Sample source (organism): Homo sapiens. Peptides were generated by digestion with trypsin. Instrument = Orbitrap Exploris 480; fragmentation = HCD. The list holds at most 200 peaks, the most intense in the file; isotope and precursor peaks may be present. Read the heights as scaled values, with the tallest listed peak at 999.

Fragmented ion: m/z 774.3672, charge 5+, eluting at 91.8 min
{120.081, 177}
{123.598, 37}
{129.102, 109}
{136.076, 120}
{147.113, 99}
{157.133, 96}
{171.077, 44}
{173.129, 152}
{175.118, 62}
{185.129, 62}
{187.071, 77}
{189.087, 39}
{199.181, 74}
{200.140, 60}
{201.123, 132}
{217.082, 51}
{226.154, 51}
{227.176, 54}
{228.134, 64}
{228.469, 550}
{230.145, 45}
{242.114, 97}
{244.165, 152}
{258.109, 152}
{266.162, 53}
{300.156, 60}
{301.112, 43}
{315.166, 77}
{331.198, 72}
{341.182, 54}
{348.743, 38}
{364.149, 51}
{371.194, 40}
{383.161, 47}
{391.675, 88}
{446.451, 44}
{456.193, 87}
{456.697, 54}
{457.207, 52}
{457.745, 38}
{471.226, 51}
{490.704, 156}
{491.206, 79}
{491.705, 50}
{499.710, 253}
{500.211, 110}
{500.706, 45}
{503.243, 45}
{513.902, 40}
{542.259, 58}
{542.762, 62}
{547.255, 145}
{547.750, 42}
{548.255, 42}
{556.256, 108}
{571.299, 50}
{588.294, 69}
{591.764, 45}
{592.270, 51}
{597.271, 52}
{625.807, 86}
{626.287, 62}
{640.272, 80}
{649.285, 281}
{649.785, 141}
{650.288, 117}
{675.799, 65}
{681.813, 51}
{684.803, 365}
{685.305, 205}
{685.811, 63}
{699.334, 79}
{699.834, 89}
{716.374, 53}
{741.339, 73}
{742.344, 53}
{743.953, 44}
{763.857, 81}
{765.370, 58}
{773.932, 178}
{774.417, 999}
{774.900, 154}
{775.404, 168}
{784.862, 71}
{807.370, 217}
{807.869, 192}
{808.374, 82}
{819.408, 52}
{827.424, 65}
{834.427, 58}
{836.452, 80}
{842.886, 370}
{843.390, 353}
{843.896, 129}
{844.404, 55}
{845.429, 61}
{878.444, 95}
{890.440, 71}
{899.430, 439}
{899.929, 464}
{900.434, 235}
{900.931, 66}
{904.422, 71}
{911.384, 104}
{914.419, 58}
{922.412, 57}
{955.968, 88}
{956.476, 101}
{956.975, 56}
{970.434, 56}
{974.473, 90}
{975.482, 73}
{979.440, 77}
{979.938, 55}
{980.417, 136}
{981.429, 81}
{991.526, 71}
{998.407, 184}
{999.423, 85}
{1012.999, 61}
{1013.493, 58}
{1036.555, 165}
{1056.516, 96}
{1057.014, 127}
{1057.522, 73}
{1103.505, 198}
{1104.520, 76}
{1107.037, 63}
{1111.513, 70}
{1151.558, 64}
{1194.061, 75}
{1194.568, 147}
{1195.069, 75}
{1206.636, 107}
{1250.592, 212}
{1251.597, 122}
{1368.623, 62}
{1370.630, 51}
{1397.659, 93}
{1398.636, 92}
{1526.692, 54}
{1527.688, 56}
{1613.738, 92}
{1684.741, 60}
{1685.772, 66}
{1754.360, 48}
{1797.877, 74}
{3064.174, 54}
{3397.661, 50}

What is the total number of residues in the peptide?
It contains 35 residues.

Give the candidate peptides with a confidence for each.
1. KHSDNEAESIADALSSTSNILASEFFEEEKQESPK (0.99)

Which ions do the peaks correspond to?
mz,ion
147.113,y1+
244.165,y2+
331.198,y3+
588.294,y5+
845.429,y7+
974.473,y8+
1103.505,y9+
1250.592,y10+
625.807,y10++
1397.659,y11+
699.334,y11++
1526.692,y12+
763.857,y12++
1613.738,y13+
807.370,y13++
1684.741,y14+
842.886,y14++
1797.877,y15+
899.430,y15++
955.968,y16++
1012.999,y17++
1056.516,y18++
1107.037,y19++
1194.061,y21++
266.162,b2+
391.675,b7++
911.384,b8+
456.193,b8++
998.407,b9+
499.710,b9++
1111.513,b10+
556.256,b10++
591.764,b11++
649.285,b12++
1368.623,b13+
684.803,b13++
741.339,b14++
784.862,b15++
922.412,b18++
979.440,b19++
129.102,y1-H2O+
226.154,y2-H2O+
827.424,y7-H2O+
890.440,y15-H2O++
1370.630,y25-NH3++
383.161,b7-NH3++
980.417,b9-H2O+
490.704,b9-H2O++
547.255,b10-H2O++
640.272,b12-H2O++
675.799,b13-H2O++
970.434,b19-H2O++
157.133,int IA-CO
171.077,int ST-H2O
173.129,int SI-CO
185.129,int IA
187.071,int AD
189.087,int ST
199.181,int IL-CO
200.140,int NI-CO
201.123,int SI
217.082,int ES
227.176,int IL
228.134,int NI
258.109,int QE
300.156,int IAD
315.166,int SNI
364.149,int SEF
371.194,int IADA
120.081,imm(F)
456.697,b8++ 13C
491.206,b9-H2O++ 13C
491.705,b9-H2O++ 13C2
500.211,b9++ 13C
592.270,b11++ 13C
649.785,b12++ 13C
650.288,b12++ 13C2
685.305,b13++ 13C
685.811,b13++ 13C2
699.834,y11++ 13C
807.869,y13++ 13C
808.374,y13++ 13C2
843.390,y14++ 13C
843.896,y14++ 13C2
844.404,y14++ 13C3
899.929,y15++ 13C
900.434,y15++ 13C2
900.931,y15++ 13C3
956.476,y16++ 13C
956.975,y16++ 13C2
975.482,y8+ 13C
979.938,b19++ 13C
981.429,b9-H2O+ 13C
1013.493,y17++ 13C
1057.014,y18++ 13C
1057.522,y18++ 13C2
1194.568,y21++ 13C
1195.069,y21++ 13C2
1251.597,y10+ 13C
1527.688,y12+ 13C

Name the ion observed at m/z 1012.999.
The ion y17++ accounts for m/z 1012.999: the last 17 residues (NILASEFFEEEKQESPK), charge 2+.